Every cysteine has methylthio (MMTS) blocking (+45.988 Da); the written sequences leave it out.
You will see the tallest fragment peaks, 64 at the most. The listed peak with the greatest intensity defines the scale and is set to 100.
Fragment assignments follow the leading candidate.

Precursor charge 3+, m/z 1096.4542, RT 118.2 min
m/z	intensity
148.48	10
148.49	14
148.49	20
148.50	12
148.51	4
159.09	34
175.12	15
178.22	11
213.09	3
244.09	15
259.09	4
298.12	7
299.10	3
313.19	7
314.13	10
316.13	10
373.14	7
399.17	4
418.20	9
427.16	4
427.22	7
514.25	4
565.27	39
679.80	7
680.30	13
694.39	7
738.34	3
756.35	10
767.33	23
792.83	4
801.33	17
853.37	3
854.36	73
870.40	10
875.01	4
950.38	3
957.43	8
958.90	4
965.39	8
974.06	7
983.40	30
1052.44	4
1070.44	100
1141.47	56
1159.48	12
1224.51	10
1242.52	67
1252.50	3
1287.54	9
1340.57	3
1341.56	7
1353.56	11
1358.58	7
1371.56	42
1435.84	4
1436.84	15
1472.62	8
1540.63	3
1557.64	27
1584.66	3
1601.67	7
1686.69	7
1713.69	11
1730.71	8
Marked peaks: 1070.44 y9 | 854.36 y7 | 1242.52 y11 | 1141.47 y10 | 1371.56 y12 | 565.27 y4 | 159.09 immonium W | 983.40 y8 | 1557.64 y13 | 767.33 y6 | 175.12 y1 | 244.09 internal-DQ | 680.30 y5 | 1159.48 b11 | 1353.56 y12-H2O | 1713.69 b16-NH3 | 870.40 b8 | 314.13 b3 | 756.35 b7 | 316.13 internal-EW | 1224.51 y11-H2O | 1287.54 b12 | 418.20 y3 | 1472.62 b14 | 965.39 y16++ | 1730.71 b16 | 957.43 b9 | 427.22 b4 | 1601.67 b15 | 373.14 internal-NEE | 298.12 internal-EW-H2O | 1358.58 b13 | 1686.69 y14 | 1341.56 b13-NH3 | 514.25 b5 | 259.09 internal-EE | 1052.44 y9-H2O | 1340.57 b13-H2O | 738.34 b7-H2O | 213.09 internal-PD | 853.37 b8-NH3
Putative peptide: TPDLSNQNSSDQANEEWETASESSDFNER
Reliability: 99%
Mods: none
Elemental formula: C132H195N39O60
Calculated mass: 3286.3406 Da
Precursor mass error: +0.0 ppm
Bond coverage: 23 of 28
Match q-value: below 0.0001
Organism: Mus musculus
Measured neutral mass: 3286.341 Da

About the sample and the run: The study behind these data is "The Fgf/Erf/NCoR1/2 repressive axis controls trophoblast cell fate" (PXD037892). The sample was taken from Mus musculus. Sample details: strain: TSGFP trophoblast stem cell line; material: trophoblast stem cells; genotype: Tbl1x-3xFlag overexpression; treatment: PD0325901; dose: 3 µM; extract: anti-FLAG co-immunoprecipitation of nuclear extract, on-bead digest; method: Orbitrap Fusion Lumos. Digestion protease: trypsin. The spectra were recorded with HCD fragmentation.